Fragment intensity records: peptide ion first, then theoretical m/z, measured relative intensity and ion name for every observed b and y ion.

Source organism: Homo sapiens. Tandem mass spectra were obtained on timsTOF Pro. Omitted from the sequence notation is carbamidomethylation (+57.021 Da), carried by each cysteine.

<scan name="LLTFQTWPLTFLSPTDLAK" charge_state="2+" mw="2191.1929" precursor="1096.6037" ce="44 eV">
<data>
  <ion moz="328.223" relInt="100" ann="b3"/>
  <ion moz="704.398" relInt="100" ann="b6"/>
  <ion moz="644.361" relInt="97" ann="y6"/>
  <ion moz="991.546" relInt="75" ann="y9"/>
  <ion moz="731.393" relInt="73" ann="y7"/>
  <ion moz="603.350" relInt="62" ann="b5"/>
  <ion moz="475.292" relInt="60" ann="b4"/>
  <ion moz="890.477" relInt="50" ann="b7"/>
  <ion moz="1302.730" relInt="48" ann="y12"/>
  <ion moz="1205.678" relInt="46" ann="y11"/>
  <ion moz="1100.614" relInt="43" ann="b9"/>
  <ion moz="844.477" relInt="41" ann="y8"/>
  <ion moz="1201.662" relInt="10" ann="b10"/>
  <ion moz="1092.594" relInt="9" ann="y10"/>
</data>
</scan>

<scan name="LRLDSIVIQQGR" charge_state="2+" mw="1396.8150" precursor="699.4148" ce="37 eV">
<data>
  <ion moz="488.258" relInt="100" ann="y4"/>
  <ion moz="700.410" relInt="66" ann="y6"/>
  <ion moz="910.572" relInt="54" ann="b8"/>
  <ion moz="383.277" relInt="49" ann="b3"/>
  <ion moz="498.303" relInt="49" ann="b4"/>
  <ion moz="585.336" relInt="46" ann="b5"/>
  <ion moz="813.494" relInt="38" ann="y7"/>
  <ion moz="601.342" relInt="34" ann="y5"/>
  <ion moz="900.526" relInt="19" ann="y8"/>
  <ion moz="360.199" relInt="6" ann="y3"/>
</data>
</scan>

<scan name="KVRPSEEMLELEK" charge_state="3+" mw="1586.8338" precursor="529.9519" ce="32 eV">
<data>
  <ion moz="730.377" relInt="100" ann="y12 2+"/>
  <ion moz="389.239" relInt="88" ann="y3"/>
  <ion moz="518.282" relInt="82" ann="y4"/>
  <ion moz="891.449" relInt="72" ann="y7"/>
  <ion moz="762.407" relInt="58" ann="y6"/>
  <ion moz="631.366" relInt="48" ann="y5"/>
  <ion moz="826.442" relInt="29" ann="b7"/>
  <ion moz="957.482" relInt="23" ann="b8"/>
</data>
</scan>

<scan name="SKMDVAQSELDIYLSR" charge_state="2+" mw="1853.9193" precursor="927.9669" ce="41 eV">
<data>
  <ion moz="538.298" relInt="100" ann="y4"/>
  <ion moz="1294.664" relInt="69" ann="y11"/>
  <ion moz="561.270" relInt="53" ann="b5"/>
  <ion moz="1008.536" relInt="50" ann="y8"/>
  <ion moz="632.307" relInt="47" ann="b6"/>
  <ion moz="766.409" relInt="41" ann="y6"/>
  <ion moz="1095.568" relInt="33" ann="y9"/>
  <ion moz="651.382" relInt="18" ann="y5"/>
  <ion moz="1639.800" relInt="6" ann="y14"/>
</data>
</scan>

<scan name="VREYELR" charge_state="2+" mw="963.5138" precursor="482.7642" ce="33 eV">
<data>
  <ion moz="677.325" relInt="100" ann="b5"/>
  <ion moz="548.283" relInt="68" ann="b4"/>
  <ion moz="709.352" relInt="67" ann="y5"/>
  <ion moz="385.219" relInt="51" ann="b3"/>
  <ion moz="580.309" relInt="39" ann="y4"/>
  <ion moz="790.409" relInt="36" ann="b6"/>
  <ion moz="288.203" relInt="22" ann="y2"/>
</data>
</scan>

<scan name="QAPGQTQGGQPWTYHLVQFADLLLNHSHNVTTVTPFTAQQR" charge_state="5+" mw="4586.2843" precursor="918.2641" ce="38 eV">
<data>
  <ion moz="603.321" relInt="100" ann="y5"/>
  <ion moz="875.918" relInt="92" ann="b16 2+"/>
  <ion moz="912.461" relInt="90" ann="y16 2+"/>
  <ion moz="1098.535" relInt="77" ann="b20 2+"/>
  <ion moz="474.749" relInt="73" ann="y8 2+"/>
  <ion moz="847.442" relInt="73" ann="y7"/>
  <ion moz="424.225" relInt="70" ann="y7 2+"/>
  <ion moz="1249.654" relInt="65" ann="y11"/>
  <ion moz="1063.016" relInt="62" ann="b19 2+"/>
  <ion moz="482.236" relInt="53" ann="b5"/>
  <ion moz="948.490" relInt="53" ann="y8"/>
  <ion moz="1047.558" relInt="52" ann="y9"/>
  <ion moz="750.389" relInt="42" ann="y6"/>
  <ion moz="431.236" relInt="41" ann="y3"/>
  <ion moz="953.444" relInt="36" ann="b10"/>
  <ion moz="502.273" relInt="33" ann="y4"/>
  <ion moz="1148.606" relInt="28" ann="y10"/>
  <ion moz="583.283" relInt="23" ann="b6"/>
</data>
</scan>

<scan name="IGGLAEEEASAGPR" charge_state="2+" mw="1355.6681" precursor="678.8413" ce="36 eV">
<data>
  <ion moz="1028.490" relInt="100" ann="b11"/>
  <ion moz="487.262" relInt="61" ann="y5"/>
  <ion moz="558.299" relInt="60" ann="y6"/>
  <ion moz="799.383" relInt="57" ann="b8"/>
  <ion moz="329.193" relInt="50" ann="y3"/>
  <ion moz="870.420" relInt="41" ann="b9"/>
</data>
</scan>